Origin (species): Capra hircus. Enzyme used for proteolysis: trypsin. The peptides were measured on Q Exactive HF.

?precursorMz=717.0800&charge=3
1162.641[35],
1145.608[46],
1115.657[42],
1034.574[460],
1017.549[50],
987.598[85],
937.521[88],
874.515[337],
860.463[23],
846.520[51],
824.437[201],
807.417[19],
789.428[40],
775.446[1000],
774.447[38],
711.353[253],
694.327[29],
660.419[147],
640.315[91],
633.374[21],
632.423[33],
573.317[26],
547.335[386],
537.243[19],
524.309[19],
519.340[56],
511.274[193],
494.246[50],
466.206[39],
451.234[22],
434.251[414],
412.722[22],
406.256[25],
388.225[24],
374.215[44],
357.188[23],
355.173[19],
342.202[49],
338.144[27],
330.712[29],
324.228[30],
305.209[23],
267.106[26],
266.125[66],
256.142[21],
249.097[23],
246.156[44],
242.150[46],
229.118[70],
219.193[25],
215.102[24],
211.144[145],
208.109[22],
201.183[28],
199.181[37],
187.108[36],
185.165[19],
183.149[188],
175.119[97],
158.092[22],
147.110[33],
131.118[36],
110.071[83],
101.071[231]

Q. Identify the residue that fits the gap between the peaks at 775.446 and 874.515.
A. Gap of 99.069 observed, consistent with residue mass 99.068 for valine (V).

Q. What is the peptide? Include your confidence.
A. [iTRAQ8plex]-ELIDVLQPLIAEHQAR (almost certain, 99%)

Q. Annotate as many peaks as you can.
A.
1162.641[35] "y10",
1145.608[46] "y10-NH3",
1115.657[42] "b7",
1034.574[460] "y9",
1017.549[50] "y9-NH3",
987.598[85] "b6",
937.521[88] "y8",
874.515[337] "b5",
860.463[23] "none",
846.520[51] "a5",
824.437[201] "y7",
807.417[19] "y7-NH3",
789.428[40] "none",
775.446[1000] "b4",
774.447[38] "none",
711.353[253] "y6",
694.327[29] "y6-NH3",
660.419[147] "b3",
640.315[91] "y5",
633.374[21] "none",
632.423[33] "a3",
573.317[26] "none",
547.335[386] "b2",
537.243[19] "none",
524.309[19] "int(PLIAE)",
519.340[56] "a2",
511.274[193] "y4",
494.246[50] "y4-NH3",
466.206[39] "int(AEHQ)",
451.234[22] "none",
434.251[414] "b1",
412.722[22] "y7²⁺",
406.256[25] "a1",
388.225[24] "none",
374.215[44] "y3",
357.188[23] "y3-NH3",
355.173[19] "none",
342.202[49] "int(LID)",
338.144[27] "int(AEH)",
330.712[29] "none",
324.228[30] "int(PLI)",
305.209[23] "none",
267.106[26] "int(EH)",
266.125[66] "int(HQ)",
256.142[21] "y4²⁺",
249.097[23] "int(EH-H2O)",
246.156[44] "y2",
242.150[46] "int(LQ)",
229.118[70] "int(ID)",
219.193[25] "none",
215.102[24] "int(DV)",
211.144[145] "int(PL)",
208.109[22] "none",
201.183[28] "none",
199.181[37] "none",
187.108[36] "int(DV-CO)",
185.165[19] "none",
183.149[188] "int(PL-CO)",
175.119[97] "y1",
158.092[22] "y1-NH3",
147.110[33] "none",
131.118[36] "none",
110.071[83] "immonium H",
101.071[231] "immonium Q"